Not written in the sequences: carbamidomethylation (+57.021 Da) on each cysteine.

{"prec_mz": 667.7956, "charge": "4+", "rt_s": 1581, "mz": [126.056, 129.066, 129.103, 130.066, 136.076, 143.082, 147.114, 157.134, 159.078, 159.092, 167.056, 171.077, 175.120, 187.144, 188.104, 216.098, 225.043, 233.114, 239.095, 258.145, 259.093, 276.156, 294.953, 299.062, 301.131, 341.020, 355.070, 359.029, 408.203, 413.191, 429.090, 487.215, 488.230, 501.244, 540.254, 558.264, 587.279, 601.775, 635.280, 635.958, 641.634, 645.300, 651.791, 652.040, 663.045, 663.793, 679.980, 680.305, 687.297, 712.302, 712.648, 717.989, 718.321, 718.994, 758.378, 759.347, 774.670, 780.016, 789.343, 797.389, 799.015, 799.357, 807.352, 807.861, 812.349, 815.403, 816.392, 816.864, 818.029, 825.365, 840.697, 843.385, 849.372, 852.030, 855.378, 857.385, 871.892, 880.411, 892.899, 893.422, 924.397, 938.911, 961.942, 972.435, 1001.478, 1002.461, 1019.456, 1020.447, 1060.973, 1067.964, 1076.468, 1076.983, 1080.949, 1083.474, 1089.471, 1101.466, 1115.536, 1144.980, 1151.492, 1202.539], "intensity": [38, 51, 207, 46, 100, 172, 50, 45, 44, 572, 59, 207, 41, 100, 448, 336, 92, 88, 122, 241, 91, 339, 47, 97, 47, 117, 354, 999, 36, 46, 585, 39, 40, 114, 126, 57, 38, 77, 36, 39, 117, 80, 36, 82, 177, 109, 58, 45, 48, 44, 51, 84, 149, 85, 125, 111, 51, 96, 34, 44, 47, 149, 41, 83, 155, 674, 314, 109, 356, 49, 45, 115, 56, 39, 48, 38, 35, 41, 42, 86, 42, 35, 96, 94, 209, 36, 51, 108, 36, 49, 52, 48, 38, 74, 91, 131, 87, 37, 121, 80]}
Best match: NTGGWNDYKNNNSSNWGGGRPDEK picked at isotope +1
Certainty: 85%
PTMs: none
Formula: C111H159N37O41
Calculated mass: 2666.1494 Da
Backbone bonds with an ion: 17 of 23
Source protein: Trinucleotide repeat-containing gene 6B protein (TNRC6B, Q9UPQ9)
Position in protein: 694-717
Neutral mass: 2667.153 Da (M+1 peak)
Matched peaks: 815.403 y8, 159.092 imm. W, 188.104 a2, 818.029 y22+++, 276.156 y2, 216.098 b2, 258.145 y2-H2O, 1001.478 y9, 129.103 y1-H2O, 663.045 precursor-H2O++++, 799.357 y21+++ isotope, 718.321 y19+++ isotope, 758.378 y7, 641.634 y17+++, 501.244 y9++, 759.347 y14++, 136.076 imm. Y, 961.942 y17++, 780.016 y20+++, 1115.536 y10, 717.989 y19+++, 807.861 y15-NH3++, 1202.539 y11, 645.300 y12++, 601.775 y11++, 679.980 y18+++, 558.264 y10++, 1076.468 y19++, 1019.456 y18++, 147.114 y1, 1067.964 y19-NH3++, 799.015 y21+++, 301.131 internal-WN, 130.066 y2-NH3++, 159.078 internal-TG, 797.389 y8-H2O, 807.352 y15-H2O++, 880.411 y16++, 488.230 y4, 587.279 y16+++, 408.203 y8++, 871.892 y16-NH3++

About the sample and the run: The biological source of the sample is Homo sapiens. The proteins underwent trypsin digestion. Fragmented by HCD.